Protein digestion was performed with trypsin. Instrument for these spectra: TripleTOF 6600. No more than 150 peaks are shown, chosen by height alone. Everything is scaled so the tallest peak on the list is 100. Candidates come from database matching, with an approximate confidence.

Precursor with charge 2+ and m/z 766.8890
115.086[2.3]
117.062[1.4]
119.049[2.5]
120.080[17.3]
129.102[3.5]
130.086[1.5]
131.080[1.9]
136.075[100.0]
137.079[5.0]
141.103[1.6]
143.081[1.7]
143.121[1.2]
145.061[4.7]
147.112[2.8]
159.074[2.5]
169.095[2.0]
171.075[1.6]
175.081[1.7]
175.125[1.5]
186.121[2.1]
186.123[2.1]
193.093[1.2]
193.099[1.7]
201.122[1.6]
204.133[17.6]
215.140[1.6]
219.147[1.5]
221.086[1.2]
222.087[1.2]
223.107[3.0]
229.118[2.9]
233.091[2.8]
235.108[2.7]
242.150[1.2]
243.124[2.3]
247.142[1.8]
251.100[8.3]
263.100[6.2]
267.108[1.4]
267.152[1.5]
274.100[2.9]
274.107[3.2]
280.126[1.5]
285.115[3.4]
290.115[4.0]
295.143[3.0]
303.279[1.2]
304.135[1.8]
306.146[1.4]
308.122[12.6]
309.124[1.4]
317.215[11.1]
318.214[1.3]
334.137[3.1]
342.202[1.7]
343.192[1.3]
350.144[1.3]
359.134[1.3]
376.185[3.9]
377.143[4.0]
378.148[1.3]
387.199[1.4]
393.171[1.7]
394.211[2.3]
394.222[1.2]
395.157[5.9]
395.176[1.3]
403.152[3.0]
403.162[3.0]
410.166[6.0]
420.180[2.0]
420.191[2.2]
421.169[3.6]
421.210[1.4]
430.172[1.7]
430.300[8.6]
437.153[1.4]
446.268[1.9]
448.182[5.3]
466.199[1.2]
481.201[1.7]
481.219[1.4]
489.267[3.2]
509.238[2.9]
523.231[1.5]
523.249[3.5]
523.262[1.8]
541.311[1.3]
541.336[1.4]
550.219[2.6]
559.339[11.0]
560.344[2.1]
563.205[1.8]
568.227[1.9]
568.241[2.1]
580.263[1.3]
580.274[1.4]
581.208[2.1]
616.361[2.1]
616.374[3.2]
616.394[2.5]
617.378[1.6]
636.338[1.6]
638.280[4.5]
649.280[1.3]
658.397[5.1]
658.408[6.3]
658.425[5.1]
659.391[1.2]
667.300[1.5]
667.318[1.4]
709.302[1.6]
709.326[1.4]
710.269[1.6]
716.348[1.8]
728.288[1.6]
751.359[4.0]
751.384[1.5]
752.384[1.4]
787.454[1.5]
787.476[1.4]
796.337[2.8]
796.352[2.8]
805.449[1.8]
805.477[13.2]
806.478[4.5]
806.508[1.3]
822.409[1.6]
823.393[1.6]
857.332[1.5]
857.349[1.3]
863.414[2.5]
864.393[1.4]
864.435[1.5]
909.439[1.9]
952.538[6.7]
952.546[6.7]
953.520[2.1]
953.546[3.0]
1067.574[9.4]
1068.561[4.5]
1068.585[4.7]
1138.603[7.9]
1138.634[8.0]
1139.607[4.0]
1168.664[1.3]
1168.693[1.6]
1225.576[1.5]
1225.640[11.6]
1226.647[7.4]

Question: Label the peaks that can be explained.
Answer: 147.112 = y1 +K, 204.133 = y2 +G, 317.215 = y3 +L, 430.300 = y4 +L, 559.339 = y5 +E, 658.408 = y6 +V, 805.477 = y7 +F, 952.546 = y8 +F, 1067.574 = y9 +D, 1138.603 = y10 +A, 1225.640 = y11 +S, 145.061 = b2 +SG, 308.122 = b3 +Y, 395.157 = b4 +S, 466.199 = b5 +A, 581.208 = b6 +D, 728.288 = b7 +F, 129.102 = y1-H2O, 130.086 = y1-NH3, 186.123 = y2-H2O, 541.336 = y5-H2O, 787.476 = y7-H2O, 290.115 = b3-H2O, 377.143 = b4-H2O, 448.182 = b5-H2O, 563.205 = b6-H2O, 710.269 = b7-H2O, 857.349 = b8-H2O, 117.062 = a2, 280.126 = a3, 131.080 = int SA-CO, 159.074 = int SA, 193.093 = int GY-CO, 201.122 = int VE-CO, 219.147 = int FV-CO, 221.086 = int GY, 223.107 = int YS-CO, 229.118 = int VE, 233.091 = int YS-H2O, 235.108 = int DF-CO, 247.142 = int FV, 251.100 = int YS, 263.100 = int DF, 267.152 = int FF-CO, 274.100 = int SAD, 295.143 = int FF, 334.137 = int ADF, 342.202 = int VEL, 376.185 = int FVE, 394.211 = int FFV, 410.166 = int DFF, 421.169 = int SADF, 481.201 = int ADFF, 489.267 = int FVEL, 509.238 = int DFFV, 523.249 = int FFVE, 120.080 = imm. F, 136.075 = imm. Y, 137.079 = imm. Y+i, 309.124 = b3+i, 318.214 = y3+i, 378.148 = b4-H2O+i, 560.344 = y5+i, 806.478 = y7+i, 953.546 = y8+i, 1068.561 = y9+i, 1068.585 = y9+i, 1139.607 = y10+i, 1226.647 = y11+i

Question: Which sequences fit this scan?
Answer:
#1 SGYSADFFVELLGK	near certain

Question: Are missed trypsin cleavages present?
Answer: No missed sites.

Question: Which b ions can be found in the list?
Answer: b2, b3, b4, b5, b6 and b7.

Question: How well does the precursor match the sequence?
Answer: The theoretical m/z is 766.8852, which gives an error of +4.9 ppm.

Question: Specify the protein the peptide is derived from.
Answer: Basic secretory protease (BSP_2, A0A438EPU2), residues 227 to 240; the same sequence is also encoded elsewhere (other genes: 3).